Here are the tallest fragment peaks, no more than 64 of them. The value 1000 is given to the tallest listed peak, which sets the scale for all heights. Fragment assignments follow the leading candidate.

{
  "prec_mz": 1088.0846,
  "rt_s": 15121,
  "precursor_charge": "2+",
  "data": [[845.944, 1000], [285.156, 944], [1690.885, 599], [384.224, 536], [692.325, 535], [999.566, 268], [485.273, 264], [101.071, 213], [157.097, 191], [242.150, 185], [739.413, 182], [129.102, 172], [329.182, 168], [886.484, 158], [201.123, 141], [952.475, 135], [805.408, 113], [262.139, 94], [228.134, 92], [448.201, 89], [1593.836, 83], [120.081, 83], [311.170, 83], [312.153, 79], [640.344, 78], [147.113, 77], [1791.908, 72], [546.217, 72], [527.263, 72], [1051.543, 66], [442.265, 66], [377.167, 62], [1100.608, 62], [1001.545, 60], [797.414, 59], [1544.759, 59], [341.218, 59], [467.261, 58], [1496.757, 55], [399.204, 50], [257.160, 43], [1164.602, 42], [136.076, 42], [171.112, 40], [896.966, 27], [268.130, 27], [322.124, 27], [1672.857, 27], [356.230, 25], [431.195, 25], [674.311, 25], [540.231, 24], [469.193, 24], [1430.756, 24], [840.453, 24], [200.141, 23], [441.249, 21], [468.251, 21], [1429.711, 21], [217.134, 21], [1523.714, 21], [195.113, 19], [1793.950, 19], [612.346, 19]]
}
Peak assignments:
* 147.113 = y1 +K
* 262.139 = y2 +D
* 377.167 = y3 +D
* 448.201 = y4 +A
* 692.325 = y6 +PF
* 805.408 = y7 +L
* 952.475 = y8 +F
* 1051.543 = y9 +V
* 1593.836 = y14
* 797.414 = y14^2
* 1690.885 = y15 +P
* 845.944 = y15^2
* 157.097 = b1 +[Carbamyl]-I
* 285.156 = b2 +Q
* 384.224 = b3 +V
* 485.273 = b4 +T
* 674.311 = y6-H2O
* 1672.857 = y15-H2O
* 268.130 = b2-NH3
* 467.261 = b4-H2O
* 129.102 = a1
* 257.160 = a2
* 356.230 = a3
* 195.113 = internal PP
* 200.141 = internal QV-CO
* 201.123 = internal VT
* 228.134 = internal QV
* 242.150 = internal QL
* 311.170 = internal QVT-H2O
* 329.182 = internal QVT
* 341.218 = internal QLV
* 399.204 = internal PPGF
* 431.195 = internal PFAD
* 527.263 = internal PPGFQ
* 546.217 = internal PFADD
* 640.344 = internal PPGFQL
* 101.071 = immonium Q
* 120.081 = immonium F
Sequence: [Carbamyl]-IQVTPPGFQLVFLPFADDK
Estimated confidence: 99%
Not ruled out: none
Mods: carbamylation on the N-terminus
Mass error: +6.2 ppm
Bonds covered: 13 of 18
From protein: X-ray repair cross-complementing protein 6 (XRCC6, P12956)

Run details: The origin of the sample is Homo sapiens. Experimental condition: material: cell line; strain: TOV112DR. The protein sample was treated with trypsin for digestion. Fragmentation: HCD.